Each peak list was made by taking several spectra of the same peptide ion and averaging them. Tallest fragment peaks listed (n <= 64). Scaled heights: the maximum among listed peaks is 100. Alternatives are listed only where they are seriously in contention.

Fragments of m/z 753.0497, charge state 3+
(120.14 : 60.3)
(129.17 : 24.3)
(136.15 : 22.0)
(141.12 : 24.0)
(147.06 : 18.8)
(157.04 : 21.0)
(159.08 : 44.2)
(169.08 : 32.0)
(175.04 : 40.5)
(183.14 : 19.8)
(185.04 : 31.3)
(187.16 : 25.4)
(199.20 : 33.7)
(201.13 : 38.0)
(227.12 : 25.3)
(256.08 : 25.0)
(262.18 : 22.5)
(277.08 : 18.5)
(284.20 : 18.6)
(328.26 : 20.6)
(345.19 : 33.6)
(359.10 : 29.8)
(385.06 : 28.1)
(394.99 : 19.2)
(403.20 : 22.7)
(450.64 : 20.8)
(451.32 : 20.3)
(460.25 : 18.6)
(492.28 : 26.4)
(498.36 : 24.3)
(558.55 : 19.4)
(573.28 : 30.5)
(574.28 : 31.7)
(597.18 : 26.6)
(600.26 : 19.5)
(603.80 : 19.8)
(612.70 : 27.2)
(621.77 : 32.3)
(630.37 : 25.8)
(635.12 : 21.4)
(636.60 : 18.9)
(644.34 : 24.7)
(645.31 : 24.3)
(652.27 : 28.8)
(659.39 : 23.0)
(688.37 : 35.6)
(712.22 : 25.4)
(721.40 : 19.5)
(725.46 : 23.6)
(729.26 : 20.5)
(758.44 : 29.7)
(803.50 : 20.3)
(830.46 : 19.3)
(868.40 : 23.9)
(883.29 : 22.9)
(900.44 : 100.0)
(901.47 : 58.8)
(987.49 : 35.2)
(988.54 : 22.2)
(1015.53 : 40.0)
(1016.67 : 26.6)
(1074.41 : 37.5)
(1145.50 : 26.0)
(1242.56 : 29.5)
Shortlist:
- LGVDIIEAGFPASSPDDLDAVR [99%]
Calculated mass: 2256.1274 Da
Intensity explained: 43%
Bond coverage: 14 of 21
Order taken from the database: L1-D4, I6-G9, A20-V21
Matched peaks: y8+ = 900.44, Imm-F = 120.14, y8+ isotope = 901.47, y1+ = 175.04, b10+ = 1015.53, y10+ = 1074.41, y6+ = 688.37, y9+ = 987.49, y3+ = 345.19, y12++ = 621.77, y5+ = 573.28, y12+ = 1242.56, b4+ = 385.06, b10+ isotope = 1016.67, y11+ = 1145.50, b5+ = 498.36, b9+ = 868.40, y9+ isotope = 988.54, y1-H2O+ = 157.04, y8++ = 450.64, y7+ = 803.50, y4+ = 460.25

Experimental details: The sample comes from Zea mays. Fragment ions were generated by HCD. Fragment masses are of low resolution, good to about 0.5 m/z.